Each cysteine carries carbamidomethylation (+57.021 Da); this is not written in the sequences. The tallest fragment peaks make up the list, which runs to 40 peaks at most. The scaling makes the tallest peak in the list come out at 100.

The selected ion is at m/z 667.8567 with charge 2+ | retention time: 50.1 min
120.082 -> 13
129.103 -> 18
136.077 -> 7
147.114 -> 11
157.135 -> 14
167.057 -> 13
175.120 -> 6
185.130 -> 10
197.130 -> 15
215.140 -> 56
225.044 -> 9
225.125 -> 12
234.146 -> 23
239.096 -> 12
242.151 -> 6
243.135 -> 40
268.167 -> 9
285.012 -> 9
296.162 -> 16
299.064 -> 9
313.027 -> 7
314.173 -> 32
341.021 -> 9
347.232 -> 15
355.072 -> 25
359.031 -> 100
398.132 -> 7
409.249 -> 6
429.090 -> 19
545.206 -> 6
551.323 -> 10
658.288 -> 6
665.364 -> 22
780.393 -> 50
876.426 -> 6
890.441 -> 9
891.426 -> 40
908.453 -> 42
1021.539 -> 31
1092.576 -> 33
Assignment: ELALQDNGFLSK, 0.99
Intensity explained: 65%
Bond coverage: 9 of 11
Source protein: Protrudin (ZFYVE27, Q5T4F4)
Organism: Homo sapiens
Order not shown by the fragments: E1-L2, G8-F9
Marked peaks: 147.114 [y1+] | 234.146 [y2+] | 347.232 [y3+] | 551.323 [y5+] | 665.364 [y6+] | 780.393 [y7+] | 908.453 [y8+] | 1021.539 [y9+] | 1092.576 [y10+] | 243.135 [b2+] | 314.173 [b3+] | 129.103 [y1-H2O+] | 890.441 [y8-H2O+] | 891.426 [y8-NH3+] | 225.125 [b2-H2O+] | 296.162 [b3-H2O+] | 409.249 [b4-H2O+] | 215.140 [a2+] | 157.135 [internal-LA-CO] | 185.130 [internal-LA] | 242.151 [internal-LQ] | 120.082 [imm. F]

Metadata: The biological source of the sample is Homo sapiens. Note that fragmentation was by HCD.